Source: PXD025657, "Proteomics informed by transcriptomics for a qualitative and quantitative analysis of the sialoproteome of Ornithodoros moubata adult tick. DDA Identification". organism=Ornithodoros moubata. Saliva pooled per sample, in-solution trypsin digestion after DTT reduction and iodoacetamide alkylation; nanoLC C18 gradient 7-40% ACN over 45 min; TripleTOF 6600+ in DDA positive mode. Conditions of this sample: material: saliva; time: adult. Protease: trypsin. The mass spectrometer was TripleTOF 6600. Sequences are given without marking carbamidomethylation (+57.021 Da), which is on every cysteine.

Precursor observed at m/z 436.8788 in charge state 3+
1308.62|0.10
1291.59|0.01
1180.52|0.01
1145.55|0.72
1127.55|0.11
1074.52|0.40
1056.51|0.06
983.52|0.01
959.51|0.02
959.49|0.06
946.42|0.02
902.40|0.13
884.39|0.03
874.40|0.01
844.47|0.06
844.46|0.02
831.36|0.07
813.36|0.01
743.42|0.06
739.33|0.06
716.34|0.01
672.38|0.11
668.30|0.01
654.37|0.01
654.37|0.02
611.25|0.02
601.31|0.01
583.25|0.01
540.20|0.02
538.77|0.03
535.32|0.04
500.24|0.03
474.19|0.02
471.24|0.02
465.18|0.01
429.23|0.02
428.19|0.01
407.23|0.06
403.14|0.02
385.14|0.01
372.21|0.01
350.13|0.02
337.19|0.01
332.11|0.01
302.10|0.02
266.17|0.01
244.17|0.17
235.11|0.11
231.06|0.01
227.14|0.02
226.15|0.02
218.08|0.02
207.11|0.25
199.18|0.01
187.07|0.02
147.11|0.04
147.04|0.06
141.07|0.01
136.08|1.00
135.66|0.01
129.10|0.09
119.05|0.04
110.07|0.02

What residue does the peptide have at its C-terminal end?
Lysine (K)

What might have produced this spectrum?
#1 YADDTAHKYPK, 99%

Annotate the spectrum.
ion	m/z
immonium H	110.07
y1-18	129.10
immonium Y	136.08
y1	147.11
AD internal	187.07
a2	207.11
y2-18	226.15
b2	235.11
y2	244.17
ADD internal	302.10
DDT internal	332.11
b3	350.13
y6^2	372.21
ADDT internal	403.14
y3	407.23
y8-18^2	471.24
y4	535.32
y5	672.38
y6	743.42
y7	844.46
a8	874.40
b8-18	884.39
b8	902.40
y8	959.49
y9-18	1056.51
y9	1074.52
y10-18	1127.55
y10	1145.55
p	1308.62

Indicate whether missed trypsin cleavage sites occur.
The enzyme failed to cut after K8, giving a count of 1.

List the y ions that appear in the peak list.
y1, y2, y3, y4, y5, y6, y7, y8, y9 and y10.